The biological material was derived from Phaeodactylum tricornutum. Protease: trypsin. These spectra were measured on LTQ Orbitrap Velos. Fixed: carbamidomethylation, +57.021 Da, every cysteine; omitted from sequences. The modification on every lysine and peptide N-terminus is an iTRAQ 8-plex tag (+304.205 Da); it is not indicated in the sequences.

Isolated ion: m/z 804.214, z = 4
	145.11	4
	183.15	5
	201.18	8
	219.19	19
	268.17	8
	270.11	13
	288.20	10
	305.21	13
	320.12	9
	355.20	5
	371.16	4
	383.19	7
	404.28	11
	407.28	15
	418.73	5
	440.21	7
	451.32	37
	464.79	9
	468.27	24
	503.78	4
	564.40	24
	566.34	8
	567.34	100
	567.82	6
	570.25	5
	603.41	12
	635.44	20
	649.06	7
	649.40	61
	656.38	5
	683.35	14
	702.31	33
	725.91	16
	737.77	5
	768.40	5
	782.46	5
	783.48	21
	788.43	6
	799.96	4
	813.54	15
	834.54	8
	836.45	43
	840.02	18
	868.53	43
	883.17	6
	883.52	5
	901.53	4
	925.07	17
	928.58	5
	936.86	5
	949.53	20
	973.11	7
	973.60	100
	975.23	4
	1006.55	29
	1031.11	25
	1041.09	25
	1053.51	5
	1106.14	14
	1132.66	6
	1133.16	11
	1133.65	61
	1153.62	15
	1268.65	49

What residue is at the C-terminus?
Lysine, written K.

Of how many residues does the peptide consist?
Number of residues: 22.

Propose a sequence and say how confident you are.
YVPGDIGFDPLGLKPSDAQALK
Chance of being right: 0.99

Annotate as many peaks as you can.
- int. PLG, 268.17
- int. PGD, 270.11
- intact tag, 305.21
- int. GFD, 320.12
- int. PGDI, 383.19
- int. PGDIG, 440.21
- y1, 451.32
- b1, 468.27
- y2, 564.40
- b2, 567.34
- int. PSDAQA, 570.25
- int. GLK, 603.41
- y3, 635.44
- y13^3, 649.40
- y9^2, 783.48
- int. PLGLK, 813.54
- y5, 834.54
- b5, 836.45
- y10^2, 840.02
- y11^2, 868.53
- y20^3, 883.17
- y12^2, 925.07
- b6, 949.53
- y13^2, 973.60
- b7, 1006.55
- y14^2, 1031.11
- b14^2, 1041.09
- y8, 1133.65
- b8, 1153.62
- b9, 1268.65

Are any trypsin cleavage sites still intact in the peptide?
No site was missed.

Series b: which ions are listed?
b1, b2, b5, b6, b7, b8, b9 and b14.

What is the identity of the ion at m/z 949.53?
The ion observed at m/z 949.53 is b6. It represents the first 6 residues (YVPGDI), charge 1+.

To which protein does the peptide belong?
Uncharacterized protein (PTTT1_LOCUS5821, A0A8J9X3A5), residues 18 to 39.